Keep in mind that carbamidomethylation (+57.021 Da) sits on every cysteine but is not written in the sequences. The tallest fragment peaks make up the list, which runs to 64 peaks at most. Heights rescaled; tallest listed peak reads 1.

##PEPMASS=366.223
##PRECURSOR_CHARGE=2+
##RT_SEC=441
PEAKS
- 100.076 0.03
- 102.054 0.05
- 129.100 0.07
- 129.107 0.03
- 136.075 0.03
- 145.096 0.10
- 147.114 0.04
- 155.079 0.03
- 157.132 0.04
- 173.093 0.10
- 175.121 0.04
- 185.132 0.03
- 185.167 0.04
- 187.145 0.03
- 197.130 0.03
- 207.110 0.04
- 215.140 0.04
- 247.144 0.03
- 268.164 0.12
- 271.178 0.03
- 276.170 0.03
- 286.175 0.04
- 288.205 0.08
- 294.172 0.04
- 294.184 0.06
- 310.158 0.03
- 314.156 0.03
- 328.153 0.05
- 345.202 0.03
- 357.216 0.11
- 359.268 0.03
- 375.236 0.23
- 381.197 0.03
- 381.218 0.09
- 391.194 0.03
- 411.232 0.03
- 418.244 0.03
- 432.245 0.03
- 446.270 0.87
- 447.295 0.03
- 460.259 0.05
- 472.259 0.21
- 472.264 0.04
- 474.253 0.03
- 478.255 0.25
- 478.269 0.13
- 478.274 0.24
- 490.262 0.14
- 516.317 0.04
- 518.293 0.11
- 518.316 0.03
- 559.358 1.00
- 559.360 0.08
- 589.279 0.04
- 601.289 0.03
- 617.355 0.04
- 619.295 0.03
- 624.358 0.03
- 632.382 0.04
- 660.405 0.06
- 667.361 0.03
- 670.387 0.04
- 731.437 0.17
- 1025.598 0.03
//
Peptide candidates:
* ATLASLR [0.99]
Mods: none | Formula: C31H58N10O10 | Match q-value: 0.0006 | Neutral mass: 730.431 Da
Fragment assignments:
a2+: 145.096
b2-H2O+: 155.079
b2+: 173.093
y1+: 175.121
int. TL-CO: 187.145
int. TL-H2O: 197.130
int. TL: 215.140
b3-H2O+: 268.164
y2-NH3+: 271.178
b3+: 286.175
y2+: 288.205
b4+: 357.216
y3+: 375.236
y4+: 446.270
y5+: 559.358
y6+: 660.405

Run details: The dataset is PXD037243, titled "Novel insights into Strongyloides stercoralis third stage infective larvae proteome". Species sampled: Strongyloides stercoralis. Conditions of this sample: material: infective third-stage larvae (iL3); time: 3 days agar plate culture; extract: RapiGest SF in TEAB lysate, tryptic digest. enzyme=trypsin. The experiment used TripleTOF 5600 as its mass spectrometer.